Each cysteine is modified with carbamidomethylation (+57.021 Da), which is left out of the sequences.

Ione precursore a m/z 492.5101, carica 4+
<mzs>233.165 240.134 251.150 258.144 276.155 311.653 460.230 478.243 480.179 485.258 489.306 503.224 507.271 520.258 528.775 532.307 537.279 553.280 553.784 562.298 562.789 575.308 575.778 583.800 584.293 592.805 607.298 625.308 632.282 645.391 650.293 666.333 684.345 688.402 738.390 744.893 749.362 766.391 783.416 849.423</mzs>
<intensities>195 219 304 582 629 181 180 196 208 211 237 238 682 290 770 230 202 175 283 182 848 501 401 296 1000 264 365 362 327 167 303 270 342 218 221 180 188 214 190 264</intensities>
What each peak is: 276.155: y2 +EK | 575.308: y5 +AAR(+0.98) | 688.402: y6 +L | 485.258: y9²⁺ +GSH | 528.775: y10²⁺ +S | 592.805: y11²⁺ +Q | 766.391: y14²⁺ +TFV | 537.279: b5 | 684.345: b6 +F | 783.416: b7 +V | 258.144: y2-H2O | 583.800: y11-H2O²⁺ | 584.293: y11-NH3²⁺ | 520.258: b5-NH3 | 666.333: b6-H2O | 251.150: int. IH
Candidates:
1. NAIHTFVQSGSHLAAR(+0.98)EK (98%)
PTMs: citrullination on R16
Formula: C85H135N27O27
Share of listed intensity explained: 48%
Bond coverage: 9 of 17
Protein: Catalase (CAT, P04040)
Species: Homo sapiens

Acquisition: Species: Homo sapiens. Sample details: material: exosomes (extracellular vesicles) from AML blasts; clinical group: acute myeloid leukemia; method: LC-MS/MS, Q Exactive. Cleaved with trypsin. Fragmentation was done with HCD.